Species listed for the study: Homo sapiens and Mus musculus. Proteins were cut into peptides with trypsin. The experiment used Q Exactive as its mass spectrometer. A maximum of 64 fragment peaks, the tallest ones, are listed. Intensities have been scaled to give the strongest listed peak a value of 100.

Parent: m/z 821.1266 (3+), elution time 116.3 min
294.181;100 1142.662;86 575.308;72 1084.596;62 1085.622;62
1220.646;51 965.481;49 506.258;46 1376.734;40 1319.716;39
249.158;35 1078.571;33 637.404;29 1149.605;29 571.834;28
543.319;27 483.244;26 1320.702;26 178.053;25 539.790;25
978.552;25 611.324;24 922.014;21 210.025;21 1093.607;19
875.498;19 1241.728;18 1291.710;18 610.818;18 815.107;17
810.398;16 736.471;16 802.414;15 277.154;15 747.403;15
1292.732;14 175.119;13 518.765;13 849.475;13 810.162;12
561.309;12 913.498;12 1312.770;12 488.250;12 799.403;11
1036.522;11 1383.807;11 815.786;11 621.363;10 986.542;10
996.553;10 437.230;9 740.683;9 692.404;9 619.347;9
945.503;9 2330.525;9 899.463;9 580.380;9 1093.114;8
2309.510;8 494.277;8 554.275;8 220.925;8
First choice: YIYNRSPAIAAVGPIKQLPDFK [very high]
PTMs: none
Molecular formula: C116H181N29O30
Matched intensity: 77%
Backbone bonds with an ion: 12 of 21
Taxon: Homo sapiens
Neutral mass: 2460.358 Da
Assignments: 294.18 = y(2) +FK, 506.26 = y(4) +PD, 619.35 = y(5) +L, 747.40 = y(6) +Q, 875.50 = y(7) +K, 1085.62 = y(9) +PI, 543.32 = y(9)^2, 1142.66 = y(10) +G, 571.83 = y(10)^2, 1241.73 = y(11) +V, 621.36 = y(11)^2, 1312.77 = y(12) +A, 1383.81 = y(13) +A, 692.40 = y(13)^2, 1093.11 = y(20)^2, 277.15 = b(2) +YI, 965.48 = b(8), 483.24 = b(8)^2, 1078.57 = b(9) +I, 539.79 = b(9)^2, 1149.61 = b(10) +A, 575.31 = b(10)^2, 1220.65 = b(11) +A, 610.82 = b(11)^2, 1319.72 = b(12) +V, 1376.73 = b(13) +G, 922.01 = b(17)^2, 978.55 = b(18)^2 +L, 1084.60 = b(20)^2 +PD, 488.25 = y(4)-18, 849.48 = b(16)-17^2, 913.50 = b(17)-17^2, 249.16 = a(2), 1291.71 = a(12), 815.11 = prec-18^3, 580.38 = internal PIKQL, 611.32 = b(11)^2+i, 1093.61 = y(20)^2+i